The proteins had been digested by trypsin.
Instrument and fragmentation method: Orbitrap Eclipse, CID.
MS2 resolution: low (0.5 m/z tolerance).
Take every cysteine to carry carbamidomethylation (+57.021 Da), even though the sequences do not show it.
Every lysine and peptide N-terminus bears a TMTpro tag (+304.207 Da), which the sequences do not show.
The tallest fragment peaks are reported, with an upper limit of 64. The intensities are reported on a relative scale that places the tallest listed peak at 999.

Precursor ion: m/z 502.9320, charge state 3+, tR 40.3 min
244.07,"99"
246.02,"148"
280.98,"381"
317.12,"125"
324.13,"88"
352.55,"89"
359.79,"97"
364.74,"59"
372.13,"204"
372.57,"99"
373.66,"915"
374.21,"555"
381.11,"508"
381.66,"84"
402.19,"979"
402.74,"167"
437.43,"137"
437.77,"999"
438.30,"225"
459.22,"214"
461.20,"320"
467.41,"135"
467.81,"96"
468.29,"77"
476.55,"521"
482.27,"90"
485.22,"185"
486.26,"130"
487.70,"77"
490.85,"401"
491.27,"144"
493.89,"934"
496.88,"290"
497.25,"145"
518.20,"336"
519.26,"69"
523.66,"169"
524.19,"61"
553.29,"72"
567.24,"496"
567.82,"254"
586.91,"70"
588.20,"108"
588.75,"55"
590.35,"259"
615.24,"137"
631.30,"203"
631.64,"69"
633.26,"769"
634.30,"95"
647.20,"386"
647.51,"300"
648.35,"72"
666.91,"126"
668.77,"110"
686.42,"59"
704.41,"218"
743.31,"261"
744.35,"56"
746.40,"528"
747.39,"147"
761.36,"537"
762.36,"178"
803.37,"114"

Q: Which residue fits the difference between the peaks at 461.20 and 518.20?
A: The observed gap, 57.00, agrees with the residue mass of glycine (G), 57.02.

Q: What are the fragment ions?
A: {"y2": 246.02, "y3": 317.12, "y8++": 352.55, "y4": 374.21, "y9++": 381.11, "b7++": 437.77, "y11++": 459.22, "y5": 461.20, "b2": 491.27, "y6": 518.20, "y6 M+1": 519.26, "b9++": 523.66, "b10++": 567.24, "b11-H2O++": 586.91, "b3": 590.35, "b12++": 631.30, "y7": 633.26, "y7 M+1": 634.30, "b4": 647.20, "b13++": 666.91, "y8": 704.41, "b5": 746.40, "b5 M+1": 747.39, "y9": 761.36, "y9 M+1": 762.36, "b6": 803.37}

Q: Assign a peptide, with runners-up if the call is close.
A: EGVGVGADGSGAAR, probability 99%

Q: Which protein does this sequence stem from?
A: Monooxygenase (KY5_6676, A0A291QJQ1), residues 550 to 563.

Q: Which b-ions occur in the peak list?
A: b2, b3, b4, b5, b6, b7, b9, b10, b12 and b13.

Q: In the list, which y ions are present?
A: y2, y3, y4, y5, y6, y7, y8, y9 and y11.

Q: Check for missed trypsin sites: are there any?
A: No missed cleavages.